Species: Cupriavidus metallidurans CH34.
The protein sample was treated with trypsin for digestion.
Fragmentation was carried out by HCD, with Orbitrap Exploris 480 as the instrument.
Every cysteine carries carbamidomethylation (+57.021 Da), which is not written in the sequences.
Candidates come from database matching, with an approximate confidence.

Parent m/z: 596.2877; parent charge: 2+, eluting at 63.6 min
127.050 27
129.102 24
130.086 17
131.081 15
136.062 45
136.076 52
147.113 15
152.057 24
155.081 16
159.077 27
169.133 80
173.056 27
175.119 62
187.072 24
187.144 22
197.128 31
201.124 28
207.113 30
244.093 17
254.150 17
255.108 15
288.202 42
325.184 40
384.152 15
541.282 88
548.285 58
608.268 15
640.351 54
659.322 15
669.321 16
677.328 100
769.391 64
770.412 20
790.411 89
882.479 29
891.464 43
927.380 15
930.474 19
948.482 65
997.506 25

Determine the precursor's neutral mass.
M = (m/z − 1.00728) × 2 = 1190.561 Da.

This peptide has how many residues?
A total of 11 residues.

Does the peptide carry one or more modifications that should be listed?
The answer is no.

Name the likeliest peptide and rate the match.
{"GDAGTLEMELR": "99%"}

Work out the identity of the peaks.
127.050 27 unassigned
129.102 24 unassigned
130.086 17 unassigned
131.081 15 unassigned
136.062 45 unassigned
136.076 52 unassigned
147.113 15 unassigned
152.057 24 unassigned
155.081 16 unassigned
159.077 27 unassigned
169.133 80 unassigned
173.056 27 b2
175.119 62 y1
187.072 24 unassigned
187.144 22 unassigned
197.128 31 unassigned
201.124 28 unassigned
207.113 30 unassigned
244.093 17 b3
254.150 17 unassigned
255.108 15 unassigned
288.202 42 y2
325.184 40 unassigned
384.152 15 b5-H2O
541.282 88 unassigned
548.285 58 y4
608.268 15 unassigned
640.351 54 unassigned
659.322 15 y5-H2O
669.321 16 unassigned
677.328 100 y5
769.391 64 unassigned
770.412 20 unassigned
790.411 89 y6
882.479 29 unassigned
891.464 43 y7
927.380 15 unassigned
930.474 19 y8-H2O
948.482 65 y8
997.506 25 unassigned

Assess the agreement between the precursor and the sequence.
The computed m/z is 596.2873; the error is therefore +0.6 ppm.

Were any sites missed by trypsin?
No missed cleavages.

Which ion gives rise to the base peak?
Assignment for m/z 677.328: y5, i.e. the last 5 residues (EMELR), charge 1+.

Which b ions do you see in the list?
b2 and b3.